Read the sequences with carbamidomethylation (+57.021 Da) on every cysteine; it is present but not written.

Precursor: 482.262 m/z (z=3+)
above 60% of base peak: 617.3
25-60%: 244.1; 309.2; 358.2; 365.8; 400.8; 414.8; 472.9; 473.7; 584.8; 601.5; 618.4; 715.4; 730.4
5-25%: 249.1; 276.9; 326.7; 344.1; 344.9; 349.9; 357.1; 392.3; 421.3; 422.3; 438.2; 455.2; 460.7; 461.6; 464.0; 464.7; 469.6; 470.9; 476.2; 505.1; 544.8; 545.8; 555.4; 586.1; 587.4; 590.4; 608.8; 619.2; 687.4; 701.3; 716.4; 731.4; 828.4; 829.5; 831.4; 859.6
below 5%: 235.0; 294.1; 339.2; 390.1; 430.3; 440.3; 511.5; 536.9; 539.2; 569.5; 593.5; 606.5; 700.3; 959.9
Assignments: y2 (244.1); y5(2+) (309.2); y3-H2O (339.2); y3 (357.1); b6(2+) (358.2); y6(2+) (365.8); b7(2+) (414.8); y7-H2O(2+) (421.3); y7(2+) (430.3); b4-NH3 (440.3); b9(2+) (544.8); b5 (586.1); b10(2+) (601.5); y5 (617.3); y5 M+1 (618.4); b6 (715.4); b6 M+1 (716.4); y6 (730.4); y6 M+1 (731.4); b7 (828.4); b7 M+1 (829.5); y7 (859.6)
Suggested sequence: KLTNEEIMEIPK, 0.99
Elemental formula: C63H109N15O21S; Calculated mass: 1443.7643 Da; Share of listed intensity explained: 62%; Backbone bonds with an ion: 5 of 11; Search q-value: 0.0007; Order not shown by the fragments: K1-E5, M8-E9, P11-K12

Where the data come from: Digestion of the proteins employed trypsin. Fragmentation: CID. Fragment m/z values are accurate only to about 0.5.